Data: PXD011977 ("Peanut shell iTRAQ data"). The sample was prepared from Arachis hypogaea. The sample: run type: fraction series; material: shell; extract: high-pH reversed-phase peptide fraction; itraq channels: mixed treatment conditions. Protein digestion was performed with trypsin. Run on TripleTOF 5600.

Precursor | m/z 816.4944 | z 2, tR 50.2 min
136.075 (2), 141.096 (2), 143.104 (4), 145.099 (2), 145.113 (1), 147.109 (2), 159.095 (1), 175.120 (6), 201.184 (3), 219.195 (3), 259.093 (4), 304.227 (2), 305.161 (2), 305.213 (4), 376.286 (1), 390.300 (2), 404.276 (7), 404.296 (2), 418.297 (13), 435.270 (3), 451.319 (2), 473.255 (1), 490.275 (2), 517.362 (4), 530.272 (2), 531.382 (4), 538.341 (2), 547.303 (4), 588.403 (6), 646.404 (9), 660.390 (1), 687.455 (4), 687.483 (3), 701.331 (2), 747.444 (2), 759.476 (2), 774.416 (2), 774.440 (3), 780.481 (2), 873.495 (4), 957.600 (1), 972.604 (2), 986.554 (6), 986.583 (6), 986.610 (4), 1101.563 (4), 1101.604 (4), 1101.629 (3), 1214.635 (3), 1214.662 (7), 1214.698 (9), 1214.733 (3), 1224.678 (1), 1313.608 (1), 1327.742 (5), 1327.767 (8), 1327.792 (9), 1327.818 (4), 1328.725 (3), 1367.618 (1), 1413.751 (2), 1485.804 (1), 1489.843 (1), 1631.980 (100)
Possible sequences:
* (itraq8)-LIDIVNIGPAFR (0.99)
Error: +1.8 ppm | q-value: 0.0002 | Precursor neutral mass: 1630.974 Da
Annotation: 175.120 (y1) | 305.161 (y2-NH3) | 305.213 (intact tag) | 390.300 (a1) | 418.297 (b1) | 473.255 (y4-NH3) | 490.275 (y4) | 530.272 (y5-NH3) | 531.382 (b2) | 547.303 (y5) | 646.404 (b3) | 660.390 (y6) | 774.416 (y7) | 873.495 (y8) | 972.604 (b6) | 986.583 (y9) | 1101.604 (y10) | 1214.698 (y11) | 1631.980 (parent)